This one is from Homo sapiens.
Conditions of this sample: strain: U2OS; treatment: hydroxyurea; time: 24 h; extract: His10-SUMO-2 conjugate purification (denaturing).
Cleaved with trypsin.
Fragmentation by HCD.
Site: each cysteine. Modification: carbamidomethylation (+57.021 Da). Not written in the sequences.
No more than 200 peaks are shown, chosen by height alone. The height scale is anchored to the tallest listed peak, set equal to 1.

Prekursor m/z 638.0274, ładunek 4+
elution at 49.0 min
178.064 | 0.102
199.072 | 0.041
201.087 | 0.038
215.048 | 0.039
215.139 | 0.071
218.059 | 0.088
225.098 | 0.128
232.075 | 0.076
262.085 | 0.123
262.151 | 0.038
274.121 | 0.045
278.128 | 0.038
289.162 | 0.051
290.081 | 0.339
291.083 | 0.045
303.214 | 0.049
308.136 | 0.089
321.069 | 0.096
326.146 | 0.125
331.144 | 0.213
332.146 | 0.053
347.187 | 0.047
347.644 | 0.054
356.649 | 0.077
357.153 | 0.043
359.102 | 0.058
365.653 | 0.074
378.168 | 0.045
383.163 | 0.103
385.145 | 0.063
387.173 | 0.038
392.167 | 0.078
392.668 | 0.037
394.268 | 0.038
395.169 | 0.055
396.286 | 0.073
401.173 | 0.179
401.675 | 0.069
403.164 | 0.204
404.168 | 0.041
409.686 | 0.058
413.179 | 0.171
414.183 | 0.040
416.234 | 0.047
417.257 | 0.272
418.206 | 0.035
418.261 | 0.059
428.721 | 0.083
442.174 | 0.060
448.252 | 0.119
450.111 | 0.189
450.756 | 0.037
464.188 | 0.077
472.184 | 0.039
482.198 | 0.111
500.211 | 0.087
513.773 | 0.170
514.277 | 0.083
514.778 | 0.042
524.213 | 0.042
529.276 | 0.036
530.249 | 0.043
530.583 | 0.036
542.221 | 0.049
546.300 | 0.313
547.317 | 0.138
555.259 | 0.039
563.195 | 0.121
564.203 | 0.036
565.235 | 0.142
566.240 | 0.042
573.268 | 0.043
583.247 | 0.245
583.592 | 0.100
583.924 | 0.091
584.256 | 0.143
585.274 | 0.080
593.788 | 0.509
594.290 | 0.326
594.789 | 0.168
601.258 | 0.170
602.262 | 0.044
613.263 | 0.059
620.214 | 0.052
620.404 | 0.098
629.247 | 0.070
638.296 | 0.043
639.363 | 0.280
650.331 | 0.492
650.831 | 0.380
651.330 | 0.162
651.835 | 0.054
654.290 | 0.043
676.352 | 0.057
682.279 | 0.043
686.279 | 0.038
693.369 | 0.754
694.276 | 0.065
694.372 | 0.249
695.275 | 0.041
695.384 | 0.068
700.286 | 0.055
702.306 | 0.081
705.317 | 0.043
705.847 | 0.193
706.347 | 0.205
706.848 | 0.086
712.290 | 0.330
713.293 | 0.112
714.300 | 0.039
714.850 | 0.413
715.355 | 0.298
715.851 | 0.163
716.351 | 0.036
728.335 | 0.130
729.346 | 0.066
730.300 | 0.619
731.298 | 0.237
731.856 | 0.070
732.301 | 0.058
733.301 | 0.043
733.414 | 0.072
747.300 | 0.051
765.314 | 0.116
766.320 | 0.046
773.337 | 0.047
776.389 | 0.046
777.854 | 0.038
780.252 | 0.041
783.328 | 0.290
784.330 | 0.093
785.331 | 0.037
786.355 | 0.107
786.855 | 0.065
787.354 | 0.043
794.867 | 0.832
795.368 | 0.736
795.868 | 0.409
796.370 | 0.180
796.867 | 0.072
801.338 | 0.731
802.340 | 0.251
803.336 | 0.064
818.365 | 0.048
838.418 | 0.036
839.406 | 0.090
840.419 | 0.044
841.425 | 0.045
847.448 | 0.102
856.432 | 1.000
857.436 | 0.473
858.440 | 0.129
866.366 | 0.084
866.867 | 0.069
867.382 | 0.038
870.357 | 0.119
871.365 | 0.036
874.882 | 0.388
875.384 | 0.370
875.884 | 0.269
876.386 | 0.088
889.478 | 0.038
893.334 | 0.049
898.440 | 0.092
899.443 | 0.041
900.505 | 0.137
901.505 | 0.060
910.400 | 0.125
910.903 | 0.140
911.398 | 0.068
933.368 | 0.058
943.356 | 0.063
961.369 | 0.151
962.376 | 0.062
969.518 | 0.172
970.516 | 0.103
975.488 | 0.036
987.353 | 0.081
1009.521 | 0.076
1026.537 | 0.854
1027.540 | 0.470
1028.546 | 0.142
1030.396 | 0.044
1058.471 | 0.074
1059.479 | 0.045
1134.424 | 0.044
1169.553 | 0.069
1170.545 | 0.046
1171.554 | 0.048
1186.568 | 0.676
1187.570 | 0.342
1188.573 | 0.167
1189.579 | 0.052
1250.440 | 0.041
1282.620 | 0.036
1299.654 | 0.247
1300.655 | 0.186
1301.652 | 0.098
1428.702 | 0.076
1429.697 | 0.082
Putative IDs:
1. TSHSSTEACCELCGLYFENRK, 0.99
Chemical formula: C104H161N31O38S3
Calculated mass: 2548.0781 Da
Error: +0.9 ppm
Share of listed intensity explained: 82%
Protein match: Protein Wiz (WIZ, O95785)
Residues: 1390-1410
Species: Homo sapiens
Residues the ladder does not order: T1-H3, R20-K21
Assignments: 201.087 [internal-EA], 218.059 [internal-CG], 225.098 [internal-SH], 232.075 [internal-AC], 262.085 [internal-CE-CO], 274.121 [internal-LC], 290.081 [internal-CE], 291.083 [internal-CE 13C], 303.214 [y2], 308.136 [b3-H2O], 321.069 [internal-CC], 326.146 [b3], 331.144 [internal-LCG], 332.146 [internal-LCG 13C], 347.187 [y5++], 356.649 [b7-H2O++], 357.153 [b7-H2O++ 13C], 365.653 [b7++], 392.167 [b8-H2O++], 392.668 [b8-H2O++ 13C], 395.169 [b4-H2O], 401.173 [b8++], 401.675 [b8++ 13C], 403.164 [internal-CEL], 404.168 [internal-CEL 13C], 413.179 [b4], 414.183 [b4 13C], 417.257 [y3], 418.261 [y3 13C], 428.721 [y6++], 450.111 [internal-CCE], 472.184 [b9-H2O++], 482.198 [b5-H2O], 500.211 [b5], 513.773 [y8++], 514.277 [y8++ 13C], 514.778 [y8++ 13C2], 529.276 [y4-NH3], 530.249 [y12+++], 530.583 [y12+++ 13C], 546.300 [y4], 563.195 [internal-CCEL], 564.203 [internal-CCEL 13C], 583.247 [b6-H2O], 583.592 [y13+++], 583.924 [y13+++ 13C], 584.256 [y13+++ 13C2], 585.274 [y9-NH3++], 593.788 [y9++], 594.290 [y9++ 13C], 594.789 [y9++ 13C2], 601.258 [b6], 602.262 [b6 13C], 650.331 [y10++], 650.831 [y10++ 13C], 651.330 [y10++ 13C2], 651.835 [y10++ 13C3], 693.369 [y5], 694.372 [y5 13C], 702.306 [a7], 705.847 [y11-H2O++], 706.347 [y11-H2O++ 13C], 706.848 [y11-H2O++ 13C2], 712.290 [b7-H2O], 713.293 [b7-H2O 13C], 714.300 [b7-H2O 13C2], 714.850 [y11++], 715.355 [y11++ 13C], 715.851 [y11++ 13C2], 716.351 [y11++ 13C3], 730.300 [b7], 731.298 [b7 13C], 732.301 [b7 13C2], 733.301 [b7 13C3], 783.328 [b8-H2O], 784.330 [b8-H2O 13C], 785.331 [b8-H2O 13C2], 786.355 [y12-NH3++], 786.855 [y12-NH3++ 13C], 787.354 [y12-NH3++ 13C2], 794.867 [y12++], 795.368 [y12++ 13C], 795.868 [y12++ 13C2], 796.370 [y12++ 13C3], 801.338 [b8], 802.340 [b8 13C], 803.336 [b8 13C2], 838.418 [y6-H2O], 839.406 [y6-NH3], 856.432 [y6], 857.436 [y6 13C], 858.440 [y6 13C2], 866.366 [y13-NH3++], 866.867 [y13-NH3++ 13C], 874.882 [y13++], 875.384 [y13++ 13C], 875.884 [y13++ 13C2], 876.386 [y13++ 13C3], 910.400 [y14++], 910.903 [y14++ 13C], 911.398 [y14++ 13C2], 933.368 [a9], 943.356 [b9-H2O], 961.369 [b9], 962.376 [b9 13C], 969.518 [y7], 970.516 [y7 13C], 1026.537 [y8], 1027.540 [y8 13C], 1028.546 [y8 13C2], 1169.553 [y9-NH3], 1186.568 [y9], 1187.570 [y9 13C], 1188.573 [y9 13C2], 1189.579 [y9 13C3], 1250.440 [b11], 1282.620 [y10-NH3], 1299.654 [y10], 1300.655 [y10 13C], 1301.652 [y10 13C2], 1428.702 [y11], 1429.697 [y11 13C]